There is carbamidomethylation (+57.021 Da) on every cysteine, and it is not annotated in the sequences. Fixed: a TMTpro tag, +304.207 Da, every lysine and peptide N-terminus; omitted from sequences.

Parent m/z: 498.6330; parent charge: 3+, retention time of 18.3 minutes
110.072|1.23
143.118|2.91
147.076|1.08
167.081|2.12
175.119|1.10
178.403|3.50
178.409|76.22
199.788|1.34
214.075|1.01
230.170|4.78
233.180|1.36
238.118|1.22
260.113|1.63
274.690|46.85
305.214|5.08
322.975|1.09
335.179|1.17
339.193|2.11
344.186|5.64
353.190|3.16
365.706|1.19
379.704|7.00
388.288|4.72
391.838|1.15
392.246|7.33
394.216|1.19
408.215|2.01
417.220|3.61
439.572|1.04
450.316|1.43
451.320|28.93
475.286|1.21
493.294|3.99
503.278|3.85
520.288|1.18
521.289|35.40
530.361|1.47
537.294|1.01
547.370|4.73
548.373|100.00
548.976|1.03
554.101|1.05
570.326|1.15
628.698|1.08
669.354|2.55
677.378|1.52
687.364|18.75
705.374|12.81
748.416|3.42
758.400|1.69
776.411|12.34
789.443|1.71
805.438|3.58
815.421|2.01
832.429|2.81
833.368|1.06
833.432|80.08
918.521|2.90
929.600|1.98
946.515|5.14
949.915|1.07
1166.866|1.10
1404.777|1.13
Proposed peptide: SEPSAGIPK
ID confidence: 0.99
Modified residues: only the fixed ones
Protein's organism: Homo sapiens
Precursor neutral mass: 1492.877 Da
Annotated peaks: 274.690: y2^2, 305.214: cleaved tag, 392.246: b1, 451.320: y1, 493.294: a2, 503.278: b2-H2O, 521.289: b2, 530.361: y2-H2O, 548.373: y2, 677.378: a4, 687.364: b4-H2O, 705.374: b4, 748.416: a5, 758.400: b5-H2O, 776.411: b5, 805.438: a6, 815.421: b6-H2O, 833.432: b6, 918.521: a7, 946.515: b7

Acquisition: Biological source: Homo sapiens. Digestion enzyme: trypsin. Peptides were fragmented with HCD and the spectra were recorded on Orbitrap Fusion Lumos.